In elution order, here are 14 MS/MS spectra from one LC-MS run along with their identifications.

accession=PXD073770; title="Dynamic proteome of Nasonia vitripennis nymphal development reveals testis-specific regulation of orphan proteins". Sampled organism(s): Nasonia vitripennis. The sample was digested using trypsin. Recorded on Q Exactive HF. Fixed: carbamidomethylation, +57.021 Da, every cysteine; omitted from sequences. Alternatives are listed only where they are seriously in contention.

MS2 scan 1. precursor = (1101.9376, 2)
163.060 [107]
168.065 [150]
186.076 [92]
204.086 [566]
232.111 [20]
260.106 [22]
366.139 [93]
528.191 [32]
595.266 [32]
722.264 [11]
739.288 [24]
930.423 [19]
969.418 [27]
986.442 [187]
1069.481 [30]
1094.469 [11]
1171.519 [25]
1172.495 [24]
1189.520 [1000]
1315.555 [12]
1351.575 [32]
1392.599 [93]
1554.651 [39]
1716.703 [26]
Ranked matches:
1. CVMAN(HexNAc2Hex5)YTK, fairly high, 90%
Monoisotopic mass: 2201.8590 Da
Share of listed intensity explained: 89%
Backbone bonds with an ion: 2 of 7
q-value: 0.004
Fragment assignments:
mz,ion
260.106,b2
739.288,b6
722.264,b6-NH3
232.111,a2
168.065,HexNAc-2H2O oxonium
186.076,HexNAc-H2O oxonium
204.086,HexNAc oxonium
366.139,HexHexNAc oxonium
528.191,Hex2HexNAc oxonium
595.266,Y1++
986.442,Y0
1189.520,Y1
1392.599,Y2
1554.651,Y3
1716.703,Y4

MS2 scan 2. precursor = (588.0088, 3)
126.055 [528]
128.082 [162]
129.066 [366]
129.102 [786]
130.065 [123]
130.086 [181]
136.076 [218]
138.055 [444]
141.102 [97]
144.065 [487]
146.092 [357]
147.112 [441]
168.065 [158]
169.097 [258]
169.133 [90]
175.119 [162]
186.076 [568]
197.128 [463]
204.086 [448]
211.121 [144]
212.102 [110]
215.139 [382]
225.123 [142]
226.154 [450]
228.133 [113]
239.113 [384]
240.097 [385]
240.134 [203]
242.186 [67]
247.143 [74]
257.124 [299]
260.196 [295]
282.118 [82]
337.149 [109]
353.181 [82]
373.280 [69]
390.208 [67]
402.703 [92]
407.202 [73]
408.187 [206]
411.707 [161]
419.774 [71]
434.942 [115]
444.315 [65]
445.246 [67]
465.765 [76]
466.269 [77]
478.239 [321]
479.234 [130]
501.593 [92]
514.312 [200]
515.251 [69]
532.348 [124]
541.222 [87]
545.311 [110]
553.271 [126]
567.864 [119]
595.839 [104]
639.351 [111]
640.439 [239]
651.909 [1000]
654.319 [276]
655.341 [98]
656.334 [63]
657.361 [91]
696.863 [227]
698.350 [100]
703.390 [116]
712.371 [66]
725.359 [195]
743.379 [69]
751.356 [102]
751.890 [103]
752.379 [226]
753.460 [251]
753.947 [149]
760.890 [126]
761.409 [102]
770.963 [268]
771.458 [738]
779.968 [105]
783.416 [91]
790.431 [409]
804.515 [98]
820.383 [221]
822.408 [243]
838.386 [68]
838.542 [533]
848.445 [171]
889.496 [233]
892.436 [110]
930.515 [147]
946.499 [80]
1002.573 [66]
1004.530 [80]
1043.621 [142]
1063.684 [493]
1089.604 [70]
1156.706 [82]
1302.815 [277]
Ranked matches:
1. QQPAAPKPT(O-HexNAc1)PVAILK, fairly high, 90%
Monoisotopic mass: 1761.0036 Da
Share of listed intensity explained: 44%
Backbone bonds with an ion: 9 of 14
Fragment assignments:
mz,ion
147.112,y1
260.196,y2
373.280,y3
444.315,y4
640.439,y6
838.542,y8
419.774,y8++
1063.684,y10
532.348,y10++
567.864,y11++
1302.815,y13
651.909,y13++
434.942,y13+++
257.124,b2
129.102,y1-H2O
130.086,y1-NH3
242.186,y2-H2O
239.113,b2-H2O
240.097,b2-NH3
337.149,b3-NH3
407.202,b4-H2O
408.187,b4-NH3
478.239,b5-H2O
703.390,b7-H2O
138.055,HexNAc fragment oxonium
144.065,HexNAc fragment oxonium
168.065,HexNAc-2H2O oxonium
186.076,HexNAc-H2O oxonium
204.086,HexNAc oxonium
779.968,Y0++
240.134,int(PAA)

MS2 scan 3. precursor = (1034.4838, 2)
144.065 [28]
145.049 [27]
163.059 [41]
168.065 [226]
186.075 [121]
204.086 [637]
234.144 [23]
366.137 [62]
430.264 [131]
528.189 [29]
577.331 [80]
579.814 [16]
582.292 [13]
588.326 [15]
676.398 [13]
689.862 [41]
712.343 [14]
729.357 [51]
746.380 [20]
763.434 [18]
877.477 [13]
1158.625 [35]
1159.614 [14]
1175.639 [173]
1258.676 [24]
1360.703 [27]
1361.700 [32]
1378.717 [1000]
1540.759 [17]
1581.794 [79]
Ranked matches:
1. LAN(HexNAc2Hex3)NSVFPVSK, fairly high, 90%
Monoisotopic mass: 2066.9518 Da
Share of listed intensity explained: 92%
Backbone bonds with an ion: 6 of 10
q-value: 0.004
From protein: Vitellogenin receptor (A0A7M7IWQ8)
Location: 439-449
Fragment assignments:
mz,ion
234.144,y2
430.264,y4
577.331,y5
676.398,y6
763.434,y7
877.477,y8
746.380,b7
582.292,b6-NH3
729.357,b7-NH3
144.065,HexNAc fragment oxonium
168.065,HexNAc-2H2O oxonium
186.075,HexNAc-H2O oxonium
204.086,HexNAc oxonium
366.137,HexHexNAc oxonium
528.189,Hex2HexNAc oxonium
588.326,Y0++
689.862,Y1++
1175.639,Y0
1378.717,Y1
1581.794,Y2

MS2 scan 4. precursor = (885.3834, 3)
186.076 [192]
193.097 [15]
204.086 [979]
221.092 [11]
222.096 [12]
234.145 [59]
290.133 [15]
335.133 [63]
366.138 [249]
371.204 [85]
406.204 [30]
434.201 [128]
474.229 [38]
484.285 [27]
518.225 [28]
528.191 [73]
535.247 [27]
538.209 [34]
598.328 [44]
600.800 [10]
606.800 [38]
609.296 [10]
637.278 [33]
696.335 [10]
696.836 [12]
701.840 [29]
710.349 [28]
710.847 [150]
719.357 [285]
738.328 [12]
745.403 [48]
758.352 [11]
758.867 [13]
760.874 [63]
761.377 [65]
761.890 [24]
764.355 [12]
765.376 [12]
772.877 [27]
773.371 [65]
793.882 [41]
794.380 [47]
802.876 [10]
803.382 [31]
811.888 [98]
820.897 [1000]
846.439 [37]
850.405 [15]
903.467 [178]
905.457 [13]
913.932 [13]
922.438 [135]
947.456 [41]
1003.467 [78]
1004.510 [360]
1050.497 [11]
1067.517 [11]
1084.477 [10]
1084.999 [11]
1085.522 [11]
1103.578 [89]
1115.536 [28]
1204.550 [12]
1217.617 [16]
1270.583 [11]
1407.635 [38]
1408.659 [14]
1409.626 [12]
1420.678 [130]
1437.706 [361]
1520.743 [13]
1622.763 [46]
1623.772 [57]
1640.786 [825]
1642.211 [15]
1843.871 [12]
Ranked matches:
1. GYN(HexNAc2Hex5)VTGTFNIHSK, fairly high, 90%
Monoisotopic mass: 2653.1277 Da
Share of listed intensity explained: 79%
Backbone bonds with an ion: 10 of 12
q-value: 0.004
From protein: Apolipophorins (100120378, A0A7M7G5E8)
Location: 2270-2282
Fragment assignments:
mz,ion
234.145,y2
371.204,y3
484.285,y4
598.328,y5
745.403,y6
846.439,y7
903.467,y8
1004.510,y9
1103.578,y10
1217.617,y11
221.092,b2
335.133,b3
434.201,b4
535.247,b5
1067.517,b10
600.800,y11-NH3++
518.225,b5-NH3
1050.497,b10-NH3
193.097,a2
406.204,a4
186.076,HexNAc-H2O oxonium
204.086,HexNAc oxonium
366.138,HexHexNAc oxonium
528.191,Hex2HexNAc oxonium
719.357,Y0++
820.897,Y1++
922.438,Y2++
1003.467,Y3++
1084.477,Y4++
1437.706,Y0
1640.786,Y1
1843.871,Y2

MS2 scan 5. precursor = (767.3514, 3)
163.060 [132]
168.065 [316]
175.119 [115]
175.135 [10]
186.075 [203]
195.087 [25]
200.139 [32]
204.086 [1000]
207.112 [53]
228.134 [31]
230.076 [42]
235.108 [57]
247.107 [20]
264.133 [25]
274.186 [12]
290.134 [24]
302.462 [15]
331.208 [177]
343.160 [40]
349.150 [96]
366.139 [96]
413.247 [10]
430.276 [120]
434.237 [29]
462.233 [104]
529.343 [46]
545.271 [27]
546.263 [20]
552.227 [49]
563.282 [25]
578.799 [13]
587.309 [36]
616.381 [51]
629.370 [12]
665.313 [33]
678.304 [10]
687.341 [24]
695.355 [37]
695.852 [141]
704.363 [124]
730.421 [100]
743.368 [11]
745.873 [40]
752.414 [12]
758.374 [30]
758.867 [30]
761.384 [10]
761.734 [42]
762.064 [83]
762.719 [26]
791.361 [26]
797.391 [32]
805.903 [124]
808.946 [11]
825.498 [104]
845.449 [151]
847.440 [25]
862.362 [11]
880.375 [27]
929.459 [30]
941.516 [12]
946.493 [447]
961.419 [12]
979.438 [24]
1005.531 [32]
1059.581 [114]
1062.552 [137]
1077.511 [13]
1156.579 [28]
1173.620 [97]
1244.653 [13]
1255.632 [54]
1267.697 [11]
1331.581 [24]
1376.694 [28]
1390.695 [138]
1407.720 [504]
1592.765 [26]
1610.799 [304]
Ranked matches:
1. YAN(HexNAc2Hex3)LTDNSVVGVR, fairly high, 90%
Monoisotopic mass: 2299.0326 Da
Share of listed intensity explained: 75%
Backbone bonds with an ion: 12 of 12
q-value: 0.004
From protein: Chitin-binding type-2 domain-containing protein (100120933, A0A7M7QHH9)
Location: 296-308
Fragment assignments:
mz,ion
175.119,y1
274.186,y2
331.208,y3
430.276,y4
529.343,y5
616.381,y6
730.421,y7
845.449,y8
946.493,y9
1059.581,y10
1173.620,y11
587.309,y11++
1244.653,y12
235.108,b2
349.150,b3
462.233,b4
563.282,b5
678.304,b6
1077.511,b10
413.247,y4-NH3
929.459,y9-NH3
1156.579,y11-NH3
578.799,y11-NH3++
545.271,b5-H2O
546.263,b5-NH3
862.362,b8-NH3
961.419,b9-NH3
207.112,a2
434.237,a4
168.065,HexNAc-2H2O oxonium
186.075,HexNAc-H2O oxonium
204.086,HexNAc oxonium
366.139,HexHexNAc oxonium
704.363,Y0++
805.903,Y1++
1407.720,Y0
1610.799,Y1
200.139,int(NL-CO)
228.134,int(NL)
230.076,int(DN)

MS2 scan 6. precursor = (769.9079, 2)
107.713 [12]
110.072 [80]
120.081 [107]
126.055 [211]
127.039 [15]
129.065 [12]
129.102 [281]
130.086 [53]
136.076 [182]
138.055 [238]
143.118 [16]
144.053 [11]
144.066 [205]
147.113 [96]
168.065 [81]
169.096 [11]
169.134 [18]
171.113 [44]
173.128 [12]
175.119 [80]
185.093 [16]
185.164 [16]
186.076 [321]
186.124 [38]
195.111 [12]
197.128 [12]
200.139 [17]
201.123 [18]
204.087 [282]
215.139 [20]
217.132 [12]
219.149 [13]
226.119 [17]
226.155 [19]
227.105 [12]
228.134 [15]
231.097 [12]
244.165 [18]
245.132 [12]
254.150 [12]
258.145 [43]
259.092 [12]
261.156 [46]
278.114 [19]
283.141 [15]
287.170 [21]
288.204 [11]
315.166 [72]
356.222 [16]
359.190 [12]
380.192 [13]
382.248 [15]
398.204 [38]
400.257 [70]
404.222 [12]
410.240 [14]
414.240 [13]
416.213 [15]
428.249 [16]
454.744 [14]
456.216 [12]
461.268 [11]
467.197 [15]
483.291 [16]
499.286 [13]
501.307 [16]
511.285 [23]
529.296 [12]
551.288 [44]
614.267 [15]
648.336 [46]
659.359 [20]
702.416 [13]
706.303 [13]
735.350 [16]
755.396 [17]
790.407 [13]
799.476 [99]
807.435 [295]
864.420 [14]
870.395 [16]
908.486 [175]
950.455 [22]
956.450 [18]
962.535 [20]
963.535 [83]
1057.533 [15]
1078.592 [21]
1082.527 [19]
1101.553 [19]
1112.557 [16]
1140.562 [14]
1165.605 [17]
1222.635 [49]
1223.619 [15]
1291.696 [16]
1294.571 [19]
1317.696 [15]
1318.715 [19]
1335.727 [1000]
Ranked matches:
1. IGSGITPAYTSLR with O-linked sugar of composition HexNAc1 (+203.079 Da) (unlocalised), fairly high, 90%
Fragment assignments:
mz,ion
175.119,y1
288.204,y2
807.435,y7
404.222,y7++
908.486,y8
454.744,y8++
511.285,y9++
1078.592,y10
1165.605,y11
1222.635,y12
171.113,b2
258.145,b3
315.166,b4
428.249,b5
529.296,b6
790.407,y7-NH3
410.240,b5-H2O
143.118,a2
287.170,a4
400.257,a5
138.055,HexNAc fragment oxonium
144.066,HexNAc fragment oxonium
168.065,HexNAc-2H2O oxonium
186.076,HexNAc-H2O oxonium
204.087,HexNAc oxonium
1335.727,Y0
169.096,int(PA)
173.128,int(SL-CO)
197.128,int(IT-H2O)
201.123,int(SL)
215.139,int(IT)
359.190,int(SGIT)
136.076,imm. Y

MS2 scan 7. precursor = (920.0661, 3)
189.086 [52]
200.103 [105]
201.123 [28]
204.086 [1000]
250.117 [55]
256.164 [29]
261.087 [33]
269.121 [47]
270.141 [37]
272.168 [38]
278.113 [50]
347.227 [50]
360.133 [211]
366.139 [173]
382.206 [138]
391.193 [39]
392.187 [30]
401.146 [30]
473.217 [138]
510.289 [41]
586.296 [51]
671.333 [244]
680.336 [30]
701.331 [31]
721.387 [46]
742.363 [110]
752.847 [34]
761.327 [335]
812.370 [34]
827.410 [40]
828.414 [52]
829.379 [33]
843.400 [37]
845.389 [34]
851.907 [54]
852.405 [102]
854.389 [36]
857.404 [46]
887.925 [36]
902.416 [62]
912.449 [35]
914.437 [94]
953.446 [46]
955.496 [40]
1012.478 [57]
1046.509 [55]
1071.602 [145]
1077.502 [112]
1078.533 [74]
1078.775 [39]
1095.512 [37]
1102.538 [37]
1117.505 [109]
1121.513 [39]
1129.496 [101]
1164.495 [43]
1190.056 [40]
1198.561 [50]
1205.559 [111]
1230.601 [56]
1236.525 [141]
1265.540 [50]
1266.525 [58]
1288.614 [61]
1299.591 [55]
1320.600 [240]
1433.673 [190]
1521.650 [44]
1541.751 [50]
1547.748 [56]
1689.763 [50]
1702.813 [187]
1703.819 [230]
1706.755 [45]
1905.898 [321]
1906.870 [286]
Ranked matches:
1. AQCIIDQYSN(HexNAc2Hex4)YTVK with an M+1 precursor, fairly high, 90%
Monoisotopic mass: 2756.1733 Da
Share of listed intensity explained: 42%
Backbone bonds with an ion: 8 of 13
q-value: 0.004
From protein: Membrane metallo-endopeptidase-like 1 (A0A7M7H6E2)
Location: 617-630
Fragment assignments:
mz,ion
347.227,y3
510.289,y4
1117.505,y9
1230.601,y10
200.103,b2
360.133,b3
473.217,b4
586.296,b5
701.331,b6
829.379,b7
857.404,y7-NH3
812.370,b7-NH3
204.086,HexNAc oxonium
366.139,HexHexNAc oxonium
851.907,Y0++
953.446,Y1++
1702.813,Y0
1905.898,Y1
852.405,Y0++ isotope
1703.819,Y0 isotope

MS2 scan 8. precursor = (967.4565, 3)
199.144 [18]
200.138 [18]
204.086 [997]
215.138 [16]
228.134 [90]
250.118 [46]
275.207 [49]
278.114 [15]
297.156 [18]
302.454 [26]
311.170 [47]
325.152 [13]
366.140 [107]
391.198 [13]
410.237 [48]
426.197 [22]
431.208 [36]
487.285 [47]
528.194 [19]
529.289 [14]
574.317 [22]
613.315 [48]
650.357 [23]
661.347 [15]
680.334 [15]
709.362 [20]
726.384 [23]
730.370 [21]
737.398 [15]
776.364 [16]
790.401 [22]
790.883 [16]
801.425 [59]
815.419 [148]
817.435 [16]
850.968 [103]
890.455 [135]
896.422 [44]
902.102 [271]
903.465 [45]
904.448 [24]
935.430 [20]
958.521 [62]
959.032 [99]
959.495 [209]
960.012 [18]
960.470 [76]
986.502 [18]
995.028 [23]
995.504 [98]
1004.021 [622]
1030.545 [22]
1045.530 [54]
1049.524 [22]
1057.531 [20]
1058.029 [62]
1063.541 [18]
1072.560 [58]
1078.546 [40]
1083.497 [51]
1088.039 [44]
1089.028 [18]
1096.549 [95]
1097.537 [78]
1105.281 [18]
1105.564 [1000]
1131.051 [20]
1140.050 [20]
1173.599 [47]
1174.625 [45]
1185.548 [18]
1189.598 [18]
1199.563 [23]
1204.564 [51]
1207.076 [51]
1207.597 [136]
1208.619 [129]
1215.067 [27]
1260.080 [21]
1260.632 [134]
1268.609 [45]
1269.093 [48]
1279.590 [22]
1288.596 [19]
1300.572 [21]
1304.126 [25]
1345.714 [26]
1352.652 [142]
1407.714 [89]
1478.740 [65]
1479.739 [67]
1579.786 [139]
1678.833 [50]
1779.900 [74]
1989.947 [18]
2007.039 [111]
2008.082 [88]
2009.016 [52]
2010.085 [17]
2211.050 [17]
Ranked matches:
1. N(HexNAc2Hex3)ITVTAFSTLGSPGSSPDKK with an M+1 precursor, fairly high, 90%
Monoisotopic mass: 2898.3493 Da
Share of listed intensity explained: 58%
Backbone bonds with an ion: 13 of 19
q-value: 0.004
From protein: NADP-dependent oxidoreductase domain-containing protein (100114086, A0A7M7GCF8)
Location: 227-246
Fragment assignments:
mz,ion
275.207,y2
487.285,y4
574.317,y5
661.347,y6
815.419,y8
1072.560,y11
1173.599,y12
1260.632,y13
1407.714,y14
1478.740,y15
1579.786,y16
790.401,y16++
1678.833,y17
1779.900,y18
890.455,y18++
228.134,b2
529.289,b5
311.170,b3-H2O
410.237,b4-H2O
730.370,b7-NH3
1030.545,b10-H2O
200.138,a2
204.086,HexNAc oxonium
366.140,HexHexNAc oxonium
528.194,Hex2HexNAc oxonium
1004.021,Y0++
1105.564,Y1++
2007.039,Y0
215.138,int(IT)
426.197,int(PGSSP)
1479.739,y15 isotope

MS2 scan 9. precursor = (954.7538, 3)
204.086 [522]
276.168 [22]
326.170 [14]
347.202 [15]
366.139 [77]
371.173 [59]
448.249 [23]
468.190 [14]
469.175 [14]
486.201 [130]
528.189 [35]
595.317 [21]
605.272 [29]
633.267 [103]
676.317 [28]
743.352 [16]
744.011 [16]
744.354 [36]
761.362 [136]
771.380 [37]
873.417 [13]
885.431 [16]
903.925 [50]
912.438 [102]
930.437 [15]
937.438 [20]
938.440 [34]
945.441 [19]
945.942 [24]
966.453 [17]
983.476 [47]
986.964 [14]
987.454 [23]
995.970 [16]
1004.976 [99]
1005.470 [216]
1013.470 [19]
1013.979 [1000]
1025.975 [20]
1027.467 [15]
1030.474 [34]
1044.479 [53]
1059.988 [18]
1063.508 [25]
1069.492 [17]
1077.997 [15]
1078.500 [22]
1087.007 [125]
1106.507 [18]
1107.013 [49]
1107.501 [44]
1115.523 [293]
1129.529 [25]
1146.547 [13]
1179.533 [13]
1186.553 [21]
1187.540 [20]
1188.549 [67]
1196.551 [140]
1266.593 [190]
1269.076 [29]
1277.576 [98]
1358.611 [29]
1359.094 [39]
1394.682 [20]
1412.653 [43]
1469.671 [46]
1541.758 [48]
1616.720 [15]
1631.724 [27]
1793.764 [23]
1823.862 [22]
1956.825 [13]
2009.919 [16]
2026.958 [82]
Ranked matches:
1. CPLDFKPADAN(HexNAc2Hex3Fuc1)FTATR, fairly high, 90%
Monoisotopic mass: 2861.2423 Da
Share of listed intensity explained: 66%
Backbone bonds with an ion: 11 of 15
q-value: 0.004
From protein: Chitin-binding type-2 domain-containing protein (100123586, A0A7M7G9E5)
Location: 441-456
Fragment assignments:
mz,ion
276.168,y2
347.202,y3
448.249,y4
595.317,y5
966.453,y9
1063.508,y10
371.173,b3
486.201,b4
633.267,b5
761.362,b6
1044.479,b9
1115.523,b10
468.190,b4-H2O
743.352,b6-H2O
1358.611,b12-H2O
605.272,a5
204.086,HexNAc oxonium
366.139,HexHexNAc oxonium
528.189,Hex2HexNAc oxonium
676.317,Y1+++
744.011,Y2+++
1013.979,Y1++
1087.007,Y1+Fuc++
1188.549,Y2+Fuc++
1196.551,Y3++
1277.576,Y4++
1823.862,Y0
2026.958,Y1
326.170,int(PLD)

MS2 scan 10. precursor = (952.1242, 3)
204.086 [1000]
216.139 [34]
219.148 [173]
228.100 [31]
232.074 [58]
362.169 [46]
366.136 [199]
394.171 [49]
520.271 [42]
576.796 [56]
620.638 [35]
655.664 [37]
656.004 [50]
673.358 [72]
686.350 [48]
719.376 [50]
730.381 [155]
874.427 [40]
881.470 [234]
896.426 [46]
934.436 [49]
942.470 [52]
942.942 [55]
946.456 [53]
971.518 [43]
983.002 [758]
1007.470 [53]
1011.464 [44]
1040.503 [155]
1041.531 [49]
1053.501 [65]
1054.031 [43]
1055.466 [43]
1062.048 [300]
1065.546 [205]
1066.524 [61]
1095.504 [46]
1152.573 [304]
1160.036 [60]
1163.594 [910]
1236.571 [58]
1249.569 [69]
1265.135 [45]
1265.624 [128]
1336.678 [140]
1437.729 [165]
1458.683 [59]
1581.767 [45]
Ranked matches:
1. FVDPN(HexNAc2Hex2)ITAISPTHGPVSGGTR with an M+1 precursor, fairly high, 90%
Monoisotopic mass: 2852.3451 Da
Share of listed intensity explained: 64%
Backbone bonds with an ion: 7 of 20
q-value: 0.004
From protein: Sema domain-containing protein (A0A7M7QRF8)
Location: 940-960
Fragment assignments:
mz,ion
673.358,y7
730.381,y8
1065.546,y11
1152.573,y12
576.796,y12++
1336.678,y14
1437.729,y15
719.376,y15++
881.470,y18++
362.169,b3
686.350,b6
971.518,b9
1041.531,b10-NH3
219.148,a2
204.086,HexNAc oxonium
366.136,HexHexNAc oxonium
1062.048,Y0++
1163.594,Y1++
1265.135,Y2++

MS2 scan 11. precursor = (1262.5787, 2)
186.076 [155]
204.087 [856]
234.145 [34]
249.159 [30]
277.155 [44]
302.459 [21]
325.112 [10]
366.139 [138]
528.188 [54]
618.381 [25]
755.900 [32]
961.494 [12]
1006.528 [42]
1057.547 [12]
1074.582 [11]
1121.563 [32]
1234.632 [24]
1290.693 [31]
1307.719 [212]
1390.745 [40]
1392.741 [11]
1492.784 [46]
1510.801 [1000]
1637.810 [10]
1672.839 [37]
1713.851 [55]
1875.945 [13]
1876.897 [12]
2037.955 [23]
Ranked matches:
1. YLIDAN(HexNAc2Hex5)GTLISK, fairly high, 90%
Monoisotopic mass: 2523.1361 Da
Share of listed intensity explained: 87%
Backbone bonds with an ion: 4 of 11
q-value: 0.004
From protein: Uncharacterized protein (100115743, A0A7M7LIW5)
Location: 182-193
Fragment assignments:
mz,ion
234.145,y2
618.381,y6
277.155,b2
961.494,b9
1074.582,b10
1057.547,b10-NH3
249.159,a2
186.076,HexNAc-H2O oxonium
204.087,HexNAc oxonium
366.139,HexHexNAc oxonium
528.188,Hex2HexNAc oxonium
755.900,Y1++
1307.719,Y0
1510.801,Y1
1875.945,Y3

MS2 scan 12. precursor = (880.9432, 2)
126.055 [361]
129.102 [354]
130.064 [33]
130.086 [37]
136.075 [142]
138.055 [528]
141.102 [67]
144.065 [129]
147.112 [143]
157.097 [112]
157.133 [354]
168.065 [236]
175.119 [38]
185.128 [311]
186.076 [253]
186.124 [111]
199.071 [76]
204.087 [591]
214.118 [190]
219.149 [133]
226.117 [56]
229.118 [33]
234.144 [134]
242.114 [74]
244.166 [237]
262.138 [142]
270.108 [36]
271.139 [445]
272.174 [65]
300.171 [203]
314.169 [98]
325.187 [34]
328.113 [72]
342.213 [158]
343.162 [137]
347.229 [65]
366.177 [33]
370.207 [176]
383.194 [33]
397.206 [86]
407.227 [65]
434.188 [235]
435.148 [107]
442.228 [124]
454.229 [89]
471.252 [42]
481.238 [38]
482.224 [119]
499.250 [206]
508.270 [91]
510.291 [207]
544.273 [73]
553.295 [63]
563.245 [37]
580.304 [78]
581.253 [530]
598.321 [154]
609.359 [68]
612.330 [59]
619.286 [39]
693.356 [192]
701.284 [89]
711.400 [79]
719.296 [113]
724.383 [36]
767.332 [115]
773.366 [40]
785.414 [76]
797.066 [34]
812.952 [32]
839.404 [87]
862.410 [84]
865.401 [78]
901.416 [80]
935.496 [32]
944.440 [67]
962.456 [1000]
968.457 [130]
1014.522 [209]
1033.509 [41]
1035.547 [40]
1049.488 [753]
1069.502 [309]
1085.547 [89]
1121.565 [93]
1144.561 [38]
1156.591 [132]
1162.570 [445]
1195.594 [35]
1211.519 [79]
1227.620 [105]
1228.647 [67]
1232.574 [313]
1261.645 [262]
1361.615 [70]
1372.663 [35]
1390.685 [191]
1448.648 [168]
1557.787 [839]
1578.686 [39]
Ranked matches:
1. STAAAAATQQLFSYK with O-linked sugar of composition HexNAc1 (+203.079 Da); the site is not settled, fairly high, 90%
Fragment assignments:
mz,ion
147.112,y1
397.206,y3
785.414,y6
1085.547,y9
1156.591,y10
1227.620,y11
544.273,b7
773.366,b9
1014.522,b11
129.102,y1-H2O
130.086,y1-NH3
499.250,y8-NH3++
242.114,b3-H2O
1144.561,b12-NH3
138.055,HexNAc fragment oxonium
144.065,HexNAc fragment oxonium
168.065,HexNAc-2H2O oxonium
186.076,HexNAc-H2O oxonium
204.087,HexNAc oxonium
1557.787,Y0
214.118,int(AAA)
370.207,int(QQL)
471.252,int(TQQL)
136.075,imm. Y

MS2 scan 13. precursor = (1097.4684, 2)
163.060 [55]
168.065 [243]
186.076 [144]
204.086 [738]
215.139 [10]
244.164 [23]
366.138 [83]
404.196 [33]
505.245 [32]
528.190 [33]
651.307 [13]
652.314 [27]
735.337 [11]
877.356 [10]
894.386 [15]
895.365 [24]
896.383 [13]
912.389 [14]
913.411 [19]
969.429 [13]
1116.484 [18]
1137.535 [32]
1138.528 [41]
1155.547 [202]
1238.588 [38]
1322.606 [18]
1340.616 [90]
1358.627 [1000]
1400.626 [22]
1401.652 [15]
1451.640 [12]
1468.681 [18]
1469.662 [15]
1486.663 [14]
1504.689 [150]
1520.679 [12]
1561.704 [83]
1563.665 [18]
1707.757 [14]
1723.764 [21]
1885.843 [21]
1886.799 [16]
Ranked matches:
1. ELFN(HexNAc2Hex3Fuc1)FTCPK, fairly high, 90%
Monoisotopic mass: 2192.9182 Da
Share of listed intensity explained: 87%
Backbone bonds with an ion: 5 of 8
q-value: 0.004
Fragment assignments:
mz,ion
244.164,y2
404.196,y3
505.245,y4
652.314,y5
913.411,y7
651.307,b5
912.389,b7
896.383,y7-NH3
735.337,b6-NH3
894.386,b7-H2O
895.365,b7-NH3
215.139,a2
168.065,HexNAc-2H2O oxonium
186.076,HexNAc-H2O oxonium
204.086,HexNAc oxonium
366.138,HexHexNAc oxonium
528.190,Hex2HexNAc oxonium
1155.547,Y0
1358.627,Y1
1504.689,Y1+Fuc
1561.704,Y2
1707.757,Y2+Fuc
1723.764,Y3
1885.843,Y4

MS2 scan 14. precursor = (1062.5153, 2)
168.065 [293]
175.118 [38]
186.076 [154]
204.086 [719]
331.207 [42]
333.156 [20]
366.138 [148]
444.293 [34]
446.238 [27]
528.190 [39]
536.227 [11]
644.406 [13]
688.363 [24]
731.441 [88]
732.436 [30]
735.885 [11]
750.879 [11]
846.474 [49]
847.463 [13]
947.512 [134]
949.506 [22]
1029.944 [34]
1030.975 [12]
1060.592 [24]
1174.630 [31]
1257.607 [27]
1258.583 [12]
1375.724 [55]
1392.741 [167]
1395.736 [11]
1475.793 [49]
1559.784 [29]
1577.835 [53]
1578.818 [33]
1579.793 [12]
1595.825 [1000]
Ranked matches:
1. FAN(HexNAc2Hex2)ITDSSIIGVR with an M+1 precursor, fairly high, 90%
Monoisotopic mass: 2122.0053 Da
Share of listed intensity explained: 87%
Backbone bonds with an ion: 9 of 12
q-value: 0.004
From protein: Chitin-binding type-2 domain-containing protein (100122740, A0A7M7HDI1)
Location: 292-304
Fragment assignments:
mz,ion
175.118,y1
331.207,y3
444.293,y4
644.406,y6
731.441,y7
846.474,y8
947.512,y9
1060.592,y10
1174.630,y11
333.156,b3
446.238,b4
168.065,HexNAc-2H2O oxonium
186.076,HexNAc-H2O oxonium
204.086,HexNAc oxonium
366.138,HexHexNAc oxonium
528.190,Hex2HexNAc oxonium
1392.741,Y0
1595.825,Y1